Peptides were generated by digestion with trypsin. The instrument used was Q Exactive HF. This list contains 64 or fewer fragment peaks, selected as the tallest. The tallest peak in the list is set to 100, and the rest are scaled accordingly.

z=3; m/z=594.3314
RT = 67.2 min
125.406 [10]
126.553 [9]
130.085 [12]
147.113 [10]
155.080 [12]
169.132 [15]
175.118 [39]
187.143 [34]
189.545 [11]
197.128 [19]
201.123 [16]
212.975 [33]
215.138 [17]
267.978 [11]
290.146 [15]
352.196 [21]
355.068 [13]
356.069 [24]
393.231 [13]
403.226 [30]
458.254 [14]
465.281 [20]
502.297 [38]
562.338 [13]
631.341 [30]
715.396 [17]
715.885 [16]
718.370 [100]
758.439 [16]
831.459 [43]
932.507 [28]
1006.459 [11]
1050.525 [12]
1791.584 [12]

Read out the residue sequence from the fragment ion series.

The precursor at m/z 594.3314, charge 3+, has a neutral mass of 1779.972 Da.

For the y series, read from the C-terminus and start from water plus a proton (19.018):
y1 175.118: +156.100 = R
y2 290.146: +115.028 = D
y3 403.226: +113.080 = L/I
y4 502.297: +99.071 = V
y5 631.341: +129.044 = E
y6 718.370: +87.029 = S
y7 831.459: +113.089 = L/I
y8 932.507: +101.048 = T
Last y ion to MH+: 848.47 = a gap of unknown composition

b ladder (N-terminus first), start = proton (1.007):
b2 215.138: +214.131 = possibly L/I + T
b3 352.196: +137.058 = H
b4 465.281: +113.085 = L/I
b5 562.338: +97.057 = P

Across the two ladders, b 562.338 to the complement of y 932.507: 287.14 = possibly C(+71.04) + L/I, or M + R, or T + W

That gives (214.131 Da)HLP(287.14 Da)TLSEVLDR; these steps do not settle the rest. Each L may be isoleucine.

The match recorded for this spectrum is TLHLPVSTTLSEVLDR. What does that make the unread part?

TL weighs 214.132, for the gap of 214.131.
VST weighs 287.148, for the gap of 287.14.
Total: 1779.973 Da calculated, 1779.972 Da from the precursor.

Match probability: 99%
Marked peaks: 718.370 = y6, 831.459 = y7, 175.118 = y1, 502.297 = y4, 187.143 = a2, 403.226 = y3, 631.341 = y5, 932.507 = y8, 352.196 = b3, 465.281 = b4, 197.128 = b2-18, 715.396 = y13(2+), 215.138 = b2, 201.123 = int LS, 290.146 = y2, 562.338 = b5